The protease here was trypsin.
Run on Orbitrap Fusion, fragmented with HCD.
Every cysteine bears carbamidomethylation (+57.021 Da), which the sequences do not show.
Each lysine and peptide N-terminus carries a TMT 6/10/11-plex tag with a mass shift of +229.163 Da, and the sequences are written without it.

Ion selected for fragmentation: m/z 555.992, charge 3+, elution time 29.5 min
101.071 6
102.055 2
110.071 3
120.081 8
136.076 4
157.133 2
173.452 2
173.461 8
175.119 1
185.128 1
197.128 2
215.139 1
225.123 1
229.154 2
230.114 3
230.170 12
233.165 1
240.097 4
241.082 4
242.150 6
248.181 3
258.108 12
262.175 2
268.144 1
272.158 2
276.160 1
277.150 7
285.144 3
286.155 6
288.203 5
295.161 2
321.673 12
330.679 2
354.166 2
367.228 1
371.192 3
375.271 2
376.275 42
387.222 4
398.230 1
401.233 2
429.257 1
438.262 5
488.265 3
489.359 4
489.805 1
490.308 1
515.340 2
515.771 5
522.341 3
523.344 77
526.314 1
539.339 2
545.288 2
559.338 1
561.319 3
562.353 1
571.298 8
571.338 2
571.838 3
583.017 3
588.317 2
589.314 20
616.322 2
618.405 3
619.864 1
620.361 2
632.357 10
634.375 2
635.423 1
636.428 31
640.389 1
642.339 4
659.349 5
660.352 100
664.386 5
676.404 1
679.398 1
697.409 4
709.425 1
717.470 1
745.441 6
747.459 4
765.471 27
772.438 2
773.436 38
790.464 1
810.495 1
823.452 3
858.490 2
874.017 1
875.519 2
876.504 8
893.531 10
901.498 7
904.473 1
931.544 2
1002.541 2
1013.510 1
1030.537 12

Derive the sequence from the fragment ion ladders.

For the precursor at m/z 555.992 in charge state 3+, the neutral mass is 1664.954 Da.

With water plus a proton (19.018) as the starting point, the y ladder from the C-terminus reads:
y1 376.275: +357.257 = K(+229.16)
y2 523.344: +147.069 = F
y3 636.428: +113.084 = L/I
y4 765.471: +129.043 = E
y5 893.531: +128.060 = Q
Last y ion to whole peptide (MH+): 772.43 = residues left unassigned

b ladder, read from the N-terminal end, beginning with a proton (1.007):
b2 401.233: +400.226 = a gap (could be G + N, after taking off the terminal +229.16, in either order)
b3 488.265: +87.032 = S
b4 589.314: +101.049 = T
b5 660.352: +71.038 = A
b6 773.436: +113.084 = L/I
b7 901.498: +128.062 = Q
b8 1030.537: +129.039 = E
The whole peptide (MH+ - H2O) lies 617.41 above the last b ion, matching residues left unassigned

Together the steps give <400.226>STALQELFK, with each open stretch written as its mass. Any L could be I.

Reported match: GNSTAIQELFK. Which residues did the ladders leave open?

Gap 400.226 -> (tmt)-GN (400.227)
Its calculated mass is 1664.950 Da, and the precursor gives 1664.954.

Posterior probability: 0.99
Peaks accounted for: y1 376.275; y2 523.344; y2^2 262.175; y3 636.428; y4 765.471; y5 893.531; b2 401.233; b3 488.265; b4 589.314; b5 660.352; b6 773.436; b7 901.498; b8 1030.537; y4-H2O 747.459; y5-H2O 875.519; y5-NH3 876.504; y5-H2O^2 438.262; b4-H2O 571.298; b5-H2O 642.339; b8-NH3 1013.510; a4 561.319; a5 632.357; a6 745.441; a8 1002.541; int(AI-CO) 157.133; int(AI) 185.128; int(QE-CO) 230.114; int(QE-H2O) 240.097; int(IQ) 242.150; int(QE) 258.108; int(IQE) 371.192; Q immonium 101.071; E immonium 102.055; F immonium 120.081; cleaved tag 230.170